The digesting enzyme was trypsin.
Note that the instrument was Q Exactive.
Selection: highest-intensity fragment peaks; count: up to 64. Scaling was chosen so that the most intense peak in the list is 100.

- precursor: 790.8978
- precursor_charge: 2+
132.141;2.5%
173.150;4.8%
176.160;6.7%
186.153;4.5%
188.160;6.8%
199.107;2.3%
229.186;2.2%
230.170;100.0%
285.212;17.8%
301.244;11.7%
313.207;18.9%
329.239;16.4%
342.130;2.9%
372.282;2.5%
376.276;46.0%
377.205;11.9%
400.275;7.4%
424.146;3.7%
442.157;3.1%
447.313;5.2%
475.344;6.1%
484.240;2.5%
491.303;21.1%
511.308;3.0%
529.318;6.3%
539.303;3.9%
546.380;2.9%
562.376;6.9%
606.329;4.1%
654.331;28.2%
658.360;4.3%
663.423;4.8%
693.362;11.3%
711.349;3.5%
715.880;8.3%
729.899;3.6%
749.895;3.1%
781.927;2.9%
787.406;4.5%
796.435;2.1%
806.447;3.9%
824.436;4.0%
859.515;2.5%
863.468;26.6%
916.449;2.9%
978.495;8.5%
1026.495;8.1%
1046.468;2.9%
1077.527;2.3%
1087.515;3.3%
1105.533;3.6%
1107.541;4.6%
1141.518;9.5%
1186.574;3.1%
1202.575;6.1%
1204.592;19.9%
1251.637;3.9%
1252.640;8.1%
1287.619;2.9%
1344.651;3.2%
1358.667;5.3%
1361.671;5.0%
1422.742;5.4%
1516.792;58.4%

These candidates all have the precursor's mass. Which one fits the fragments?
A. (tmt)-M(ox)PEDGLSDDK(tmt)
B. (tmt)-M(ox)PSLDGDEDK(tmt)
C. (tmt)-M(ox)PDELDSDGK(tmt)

Answer: A, (tmt)-M(ox)PEDGLSDDK(tmt).

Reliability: 0.99
Labelled peaks: whole tag at 230.170, y1 at 376.276, b4-CH4SO at 654.331, y6 at 863.468, y2 at 491.303, y9 at 1204.592, b1 at 377.205, y4 at 693.362, b9-CH4SO at 1141.518, y7 at 978.495, b8-CH4SO at 1026.495, y8 at 1107.541, y3 at 606.329, b6-CH4SO at 824.436, b3-CH4SO at 539.303, y5 at 806.447, b5-CH4SO at 711.349, y9-H2O at 1186.574, int. PED at 342.130